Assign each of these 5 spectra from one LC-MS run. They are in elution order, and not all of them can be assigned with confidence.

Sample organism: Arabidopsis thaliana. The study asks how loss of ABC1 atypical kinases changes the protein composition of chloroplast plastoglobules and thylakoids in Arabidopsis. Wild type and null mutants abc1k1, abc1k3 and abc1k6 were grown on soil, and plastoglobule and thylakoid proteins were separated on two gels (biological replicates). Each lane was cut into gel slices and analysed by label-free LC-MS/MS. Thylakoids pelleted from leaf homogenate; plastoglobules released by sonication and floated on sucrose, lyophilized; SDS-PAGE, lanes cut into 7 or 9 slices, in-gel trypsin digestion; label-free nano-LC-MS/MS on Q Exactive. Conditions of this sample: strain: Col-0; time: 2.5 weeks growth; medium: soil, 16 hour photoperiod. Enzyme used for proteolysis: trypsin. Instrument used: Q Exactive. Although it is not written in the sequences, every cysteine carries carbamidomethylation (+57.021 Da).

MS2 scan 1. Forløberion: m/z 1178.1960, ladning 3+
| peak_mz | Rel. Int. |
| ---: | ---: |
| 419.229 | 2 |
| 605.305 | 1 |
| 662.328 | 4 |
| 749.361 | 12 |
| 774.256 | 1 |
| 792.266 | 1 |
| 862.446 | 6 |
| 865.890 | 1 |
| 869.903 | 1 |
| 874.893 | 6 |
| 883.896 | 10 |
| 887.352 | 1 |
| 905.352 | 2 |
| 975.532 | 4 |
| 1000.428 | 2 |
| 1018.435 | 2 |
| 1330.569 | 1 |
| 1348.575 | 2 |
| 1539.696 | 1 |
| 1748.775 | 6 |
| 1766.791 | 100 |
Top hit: unknown

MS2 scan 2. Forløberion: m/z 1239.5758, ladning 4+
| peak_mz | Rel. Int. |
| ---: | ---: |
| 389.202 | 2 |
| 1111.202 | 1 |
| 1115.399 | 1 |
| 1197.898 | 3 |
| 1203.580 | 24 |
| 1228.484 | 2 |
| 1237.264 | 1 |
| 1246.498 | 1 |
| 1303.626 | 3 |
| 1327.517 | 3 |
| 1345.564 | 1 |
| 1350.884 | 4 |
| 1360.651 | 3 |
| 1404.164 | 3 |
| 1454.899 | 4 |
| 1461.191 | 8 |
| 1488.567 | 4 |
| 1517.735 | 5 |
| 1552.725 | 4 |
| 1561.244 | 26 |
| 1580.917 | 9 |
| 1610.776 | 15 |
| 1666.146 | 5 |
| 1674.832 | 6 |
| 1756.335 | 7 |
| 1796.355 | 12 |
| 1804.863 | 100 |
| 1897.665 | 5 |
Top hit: unknown

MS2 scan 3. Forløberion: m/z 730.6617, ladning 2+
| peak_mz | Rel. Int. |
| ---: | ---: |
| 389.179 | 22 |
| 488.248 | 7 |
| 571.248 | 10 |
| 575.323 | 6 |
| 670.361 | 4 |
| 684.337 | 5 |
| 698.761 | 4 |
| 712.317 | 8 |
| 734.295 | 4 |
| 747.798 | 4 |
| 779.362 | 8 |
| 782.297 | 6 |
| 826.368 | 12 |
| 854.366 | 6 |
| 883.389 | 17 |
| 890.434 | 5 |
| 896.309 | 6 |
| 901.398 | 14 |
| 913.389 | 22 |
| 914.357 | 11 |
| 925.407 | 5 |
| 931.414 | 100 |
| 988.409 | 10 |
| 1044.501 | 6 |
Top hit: not identified

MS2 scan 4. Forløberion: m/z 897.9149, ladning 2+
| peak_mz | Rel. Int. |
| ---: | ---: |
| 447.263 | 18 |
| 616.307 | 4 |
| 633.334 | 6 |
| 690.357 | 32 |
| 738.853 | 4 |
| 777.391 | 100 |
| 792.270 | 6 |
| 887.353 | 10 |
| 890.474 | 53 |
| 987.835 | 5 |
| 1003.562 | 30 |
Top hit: no peptide assigned

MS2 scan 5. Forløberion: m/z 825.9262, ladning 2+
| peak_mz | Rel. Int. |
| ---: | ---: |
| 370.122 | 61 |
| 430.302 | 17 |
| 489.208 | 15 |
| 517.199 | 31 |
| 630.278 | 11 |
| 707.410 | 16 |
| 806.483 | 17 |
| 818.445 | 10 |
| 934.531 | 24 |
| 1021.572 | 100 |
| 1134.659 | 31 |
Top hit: GESDQLPSHVAARAGR
Assignment confidence: 30%
Peak identities:
m/z 517.199: b5
m/z 630.278: b6
m/z 1021.572: y10
m/z 1134.659: y11